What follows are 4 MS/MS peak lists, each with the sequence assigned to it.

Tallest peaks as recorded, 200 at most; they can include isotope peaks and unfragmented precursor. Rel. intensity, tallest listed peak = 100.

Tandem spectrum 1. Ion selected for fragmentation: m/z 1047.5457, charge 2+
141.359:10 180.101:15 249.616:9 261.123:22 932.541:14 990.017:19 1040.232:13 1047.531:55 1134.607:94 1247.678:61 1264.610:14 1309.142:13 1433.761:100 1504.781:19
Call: IM[+15.9949]ESLAWLSDSPLFDLIK
How sure: 90%
Could also be: none close
Precursor error: +0.7 ppm | Matched intensity: 68% | Protein's organism: Homo sapiens | Neutral mass: 2093.077 Da
Fragment ions: 261.123 b2; 932.541 y8; 1134.607 y10; 1247.678 y11; 1433.761 y12; 1504.781 y13

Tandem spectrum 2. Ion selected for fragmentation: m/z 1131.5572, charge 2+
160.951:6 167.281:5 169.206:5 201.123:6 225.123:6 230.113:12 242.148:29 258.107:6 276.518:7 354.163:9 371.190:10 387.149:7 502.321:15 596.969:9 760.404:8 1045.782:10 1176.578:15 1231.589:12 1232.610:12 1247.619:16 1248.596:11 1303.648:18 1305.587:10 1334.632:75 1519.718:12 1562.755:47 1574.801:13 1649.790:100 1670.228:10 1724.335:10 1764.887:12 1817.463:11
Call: LQEELSDLSAMEDALDELIK
How sure: 90%
Could also be: none close
Precursor error: +0.6 ppm | Matched intensity: 66% | Protein's organism: Homo sapiens | Neutral mass: 2261.100 Da
Fragment ions: 201.123 internal-LS; 225.123 b2-NH3; 230.113 internal-QE-CO; 242.148 b2; 258.107 internal-QE; 354.163 b3-NH3; 371.190 b3; 387.149 internal-QEE; 502.321 y4; 1176.578 y10; 1247.619 y11; 1334.632 y12; 1562.755 y14; 1649.790 y15

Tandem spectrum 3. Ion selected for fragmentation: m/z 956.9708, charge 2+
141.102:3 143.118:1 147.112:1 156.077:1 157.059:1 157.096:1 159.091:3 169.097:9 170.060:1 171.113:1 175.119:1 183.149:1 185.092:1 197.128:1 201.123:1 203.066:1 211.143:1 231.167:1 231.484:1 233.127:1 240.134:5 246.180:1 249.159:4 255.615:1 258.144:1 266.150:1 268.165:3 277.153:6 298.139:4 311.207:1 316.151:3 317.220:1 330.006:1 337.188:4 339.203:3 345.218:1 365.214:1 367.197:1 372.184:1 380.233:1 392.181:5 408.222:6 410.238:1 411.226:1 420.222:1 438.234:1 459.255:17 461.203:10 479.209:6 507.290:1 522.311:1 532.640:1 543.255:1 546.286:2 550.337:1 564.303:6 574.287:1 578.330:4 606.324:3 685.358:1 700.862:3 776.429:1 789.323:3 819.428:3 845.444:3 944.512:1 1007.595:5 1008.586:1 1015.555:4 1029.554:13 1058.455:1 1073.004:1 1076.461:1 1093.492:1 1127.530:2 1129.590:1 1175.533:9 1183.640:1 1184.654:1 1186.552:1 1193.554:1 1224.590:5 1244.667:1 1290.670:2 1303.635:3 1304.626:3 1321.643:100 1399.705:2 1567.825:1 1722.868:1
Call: YLDSIPPGQYMDSSLVK
How sure: 90%
Could also be: none close
Precursor error: -0.9 ppm | Matched intensity: 51% | Protein's organism: Homo sapiens | Neutral mass: 1911.927 Da
Fragment ions: 147.112 y1; 183.149 internal-IP-CO; 201.123 internal-SI; 203.066 internal-DS; 211.143 internal-IP; 246.180 y2; 249.159 a2; 277.153 b2; 298.139 internal-LDS-H2O; 316.151 internal-LDS; 365.214 internal-IPPG; 392.181 b3; 461.203 b4-H2O; 479.209 b4; 543.255 internal-PPGQY; 574.287 b5-H2O; 1127.530 y10; 1224.590 y11; 1303.635 y12-H2O; 1304.626 y12-NH3; 1321.643 y12

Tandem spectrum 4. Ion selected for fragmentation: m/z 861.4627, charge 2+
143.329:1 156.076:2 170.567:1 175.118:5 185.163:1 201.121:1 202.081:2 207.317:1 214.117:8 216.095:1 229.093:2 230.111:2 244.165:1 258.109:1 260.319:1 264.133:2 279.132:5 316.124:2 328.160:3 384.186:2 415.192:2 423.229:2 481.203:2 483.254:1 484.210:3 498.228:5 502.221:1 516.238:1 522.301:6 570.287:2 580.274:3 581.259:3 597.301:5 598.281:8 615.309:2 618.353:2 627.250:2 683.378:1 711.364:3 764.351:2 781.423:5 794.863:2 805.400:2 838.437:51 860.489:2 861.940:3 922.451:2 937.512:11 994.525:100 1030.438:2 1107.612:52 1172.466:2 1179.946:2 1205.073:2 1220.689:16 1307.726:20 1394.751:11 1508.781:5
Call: VNNSSLIGVGYTQTLR
How sure: 90%
Could also be: none close
Precursor error: +0.0 ppm | Matched intensity: 83% | Neutral mass: 1720.911 Da
Fragment ions: 175.118 y1; 201.121 internal-SL; 202.081 internal-NS; 214.117 b2; 229.093 internal-NN; 230.111 internal-TQ; 316.124 internal-NNS; 328.160 b3; 415.192 b4; 484.210 b5-H2O; 502.221 b5; 597.301 b6-H2O; 598.281 b6-NH3; 615.309 b6; 618.353 y5; 711.364 b7-NH3; 781.423 y6; 838.437 y7; 937.512 y8; 994.525 y9; 1107.612 y10; 1220.689 y11; 1307.726 y12; 1394.751 y13; 1508.781 y14

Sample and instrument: Sample from Homo sapiens. Proteins were subjected to digestion with trypsin. The experiment used Q Exactive as its mass spectrometer. These are deconvoluted peaks, so an ion of higher charge, the precursor included, can appear at its 1+ m/z.